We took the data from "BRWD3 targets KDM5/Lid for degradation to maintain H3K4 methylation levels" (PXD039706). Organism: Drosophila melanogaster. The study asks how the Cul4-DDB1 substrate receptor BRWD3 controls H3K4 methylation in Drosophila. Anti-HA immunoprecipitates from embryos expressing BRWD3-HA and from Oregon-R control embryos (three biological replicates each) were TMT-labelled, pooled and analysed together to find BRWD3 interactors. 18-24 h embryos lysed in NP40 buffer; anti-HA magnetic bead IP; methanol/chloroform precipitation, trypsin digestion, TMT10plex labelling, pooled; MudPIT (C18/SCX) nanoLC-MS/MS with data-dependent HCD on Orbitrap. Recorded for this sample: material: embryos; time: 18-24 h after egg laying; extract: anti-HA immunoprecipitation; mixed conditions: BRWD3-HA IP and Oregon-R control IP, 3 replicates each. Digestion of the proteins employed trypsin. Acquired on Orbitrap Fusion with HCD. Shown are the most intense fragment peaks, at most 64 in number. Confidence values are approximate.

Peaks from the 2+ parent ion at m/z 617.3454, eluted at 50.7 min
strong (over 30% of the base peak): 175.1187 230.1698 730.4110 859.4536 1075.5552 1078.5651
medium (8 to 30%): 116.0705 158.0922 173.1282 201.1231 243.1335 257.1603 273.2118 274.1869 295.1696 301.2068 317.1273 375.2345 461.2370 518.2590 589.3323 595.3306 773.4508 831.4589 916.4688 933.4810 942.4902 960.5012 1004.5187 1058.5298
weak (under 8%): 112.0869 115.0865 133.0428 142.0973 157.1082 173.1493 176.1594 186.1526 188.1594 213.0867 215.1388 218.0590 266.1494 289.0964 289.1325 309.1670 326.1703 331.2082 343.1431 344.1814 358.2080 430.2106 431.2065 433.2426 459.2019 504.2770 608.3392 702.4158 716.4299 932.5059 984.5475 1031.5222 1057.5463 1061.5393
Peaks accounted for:
m/z 175.1187: y1
m/z 274.1869: y2
m/z 375.2345: y3
m/z 504.2770: y4
m/z 716.4299: y6
m/z 773.4508: y7
m/z 933.4810: y8
m/z 301.2068: b1
m/z 461.2370: b2
m/z 518.2590: b3
m/z 730.4110: b5
m/z 859.4536: b6
m/z 960.5012: b7
m/z 157.1082: y1-H2O
m/z 158.0922: y1-NH3
m/z 257.1603: y2-NH3
m/z 358.2080: y3-NH3
m/z 942.4902: b7-H2O
m/z 273.2118: a1
m/z 433.2426: a2
m/z 702.4158: a5
m/z 831.4589: a6
m/z 932.5059: a7
m/z 608.3392: precursor-H2O^2+
m/z 173.1282: int(TV-CO)
m/z 201.1231: int(TV)
m/z 215.1388: int(LE-CO)
m/z 218.0590: int(C[+57.0215]G)
m/z 243.1335: int(LE)
m/z 317.1273: int(C[+57.0215]GV)
m/z 326.1703: int(LET-H2O)
m/z 344.1814: int(LET)
m/z 430.2106: int(C[+57.0215]GVL)
m/z 112.0869: imm(R-NH3)
m/z 133.0428: imm(C(cam))
m/z 230.1698: intact tag
Putative peptide: [+229.1629]-AC[+57.0215]GVLETVR (0.99)
Formula: C49[13C]4H93N14[15N]O16S
Monoisotopic mass: 1232.6750 Da
Observed mass: 1232.676 Da
Order not shown by the fragments: V4-L5